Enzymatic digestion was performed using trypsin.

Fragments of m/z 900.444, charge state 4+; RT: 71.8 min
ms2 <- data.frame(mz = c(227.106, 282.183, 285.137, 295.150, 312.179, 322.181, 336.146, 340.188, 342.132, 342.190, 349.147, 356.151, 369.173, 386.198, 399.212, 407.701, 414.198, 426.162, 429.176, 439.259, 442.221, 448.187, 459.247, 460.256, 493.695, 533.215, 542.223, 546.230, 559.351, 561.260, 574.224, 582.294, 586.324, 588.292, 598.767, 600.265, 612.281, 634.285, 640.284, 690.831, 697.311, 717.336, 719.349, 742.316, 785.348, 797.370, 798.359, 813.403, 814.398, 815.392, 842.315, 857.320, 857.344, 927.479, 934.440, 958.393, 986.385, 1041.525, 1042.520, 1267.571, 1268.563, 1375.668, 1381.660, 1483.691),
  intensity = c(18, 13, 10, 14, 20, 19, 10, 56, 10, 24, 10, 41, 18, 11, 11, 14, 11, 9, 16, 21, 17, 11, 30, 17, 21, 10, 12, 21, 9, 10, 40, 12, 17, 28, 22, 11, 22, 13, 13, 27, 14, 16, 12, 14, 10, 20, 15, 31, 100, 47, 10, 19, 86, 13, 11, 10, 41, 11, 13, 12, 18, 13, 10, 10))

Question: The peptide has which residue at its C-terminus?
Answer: That is arginine (R).

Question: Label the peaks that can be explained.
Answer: 814.398 y6, 857.344 b7, 340.188 int. EPL, 986.385 b8, 574.224 b4, 459.247 y3, 588.292 y4, 690.831 b12 2+, 598.767 b10 2+, 493.695 b8 2+, 439.259 int. PEIV, 546.230 a4, 797.370 y6-NH3, 312.179 y2, 227.106 int. EP, 1268.563 b11 iso1, 586.324 int. PEIVF, 442.221 y3-NH3, 717.336 y5, 429.176 b7 2+, 407.701 y6 2+, 295.150 y2-NH3, 697.311 int. PRC[Carbamidomethyl]PAD, 742.316 b6, 927.479 y7, 1042.520 y8 iso1, 282.183 int. PLA, 634.285 b11 2+, 542.223 b9 2+, 1267.571 b11, 448.187 int. FGEN, 414.198 b3, 1041.525 y8, 386.198 a3, 958.393 a8, 336.146 b5 2+, 342.132 int. DEP, 285.137 int. FH, 533.215 b9-H2O 2+

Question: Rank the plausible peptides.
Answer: {"C[Carbamidomethyl]PRC[Carbamidomethyl]PADEPLAIMKPEIVFFGENLPEQ[Deamidated]FHR": "98%"}

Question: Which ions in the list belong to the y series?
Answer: y2, y3, y4, y5, y6, y7 and y8.

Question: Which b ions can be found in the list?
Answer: b3, b4, b5, b6, b7, b8, b9, b10, b11 and b12.

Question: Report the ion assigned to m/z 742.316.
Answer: The ion at m/z 742.316 is b6, corresponding to the first 6 residues (CPRCPA), charge 1+.